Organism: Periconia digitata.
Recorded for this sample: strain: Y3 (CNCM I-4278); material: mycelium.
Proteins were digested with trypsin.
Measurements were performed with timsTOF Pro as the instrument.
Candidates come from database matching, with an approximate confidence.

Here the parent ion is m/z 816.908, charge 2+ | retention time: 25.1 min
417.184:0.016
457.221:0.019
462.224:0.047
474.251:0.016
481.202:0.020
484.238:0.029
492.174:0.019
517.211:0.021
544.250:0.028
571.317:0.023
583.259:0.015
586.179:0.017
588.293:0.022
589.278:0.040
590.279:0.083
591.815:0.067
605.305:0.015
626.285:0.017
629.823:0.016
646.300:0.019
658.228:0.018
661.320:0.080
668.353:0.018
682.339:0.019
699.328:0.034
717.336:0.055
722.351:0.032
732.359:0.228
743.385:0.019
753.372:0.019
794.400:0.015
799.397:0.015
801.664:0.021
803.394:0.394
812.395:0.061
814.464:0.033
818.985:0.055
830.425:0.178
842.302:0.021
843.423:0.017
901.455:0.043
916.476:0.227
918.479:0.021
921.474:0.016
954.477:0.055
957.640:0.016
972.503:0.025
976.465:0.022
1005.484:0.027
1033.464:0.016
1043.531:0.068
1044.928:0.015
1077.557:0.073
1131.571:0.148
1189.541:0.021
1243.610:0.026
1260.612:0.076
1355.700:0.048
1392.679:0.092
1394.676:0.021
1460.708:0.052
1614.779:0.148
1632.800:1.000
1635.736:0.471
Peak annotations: 462.224: y4, 484.238: b5-H2O, 589.278: b6, 590.279: y5, 661.320: y6, 699.328: b7-H2O, 717.336: b7, 722.351: y14-NH3 2+, 732.359: y7, 803.394: y8, 812.395: b8-H2O, 830.425: b8, 901.455: b9, 916.476: y9, 954.477: b10-H2O, 972.503: b10, 1043.531: b11, 1131.571: y11, 1260.612: y12, 1355.700: y13-H2O, 1460.708: y14, 1632.800: precursor
Assignment: ATSLESQLAAAQESAR [very high]
PTMs: none | Share of listed intensity explained: 65% | Backbone bonds with an ion: 10 of 15 | Protein: Up-regulated during septation protein 1 domain-containing protein (PDIGIT_LOCUS3650, A0A9W4XRZ4) | Protein's organism: Periconia digitata | Order taken from the database: A1-T2, S3-L4, E13-R16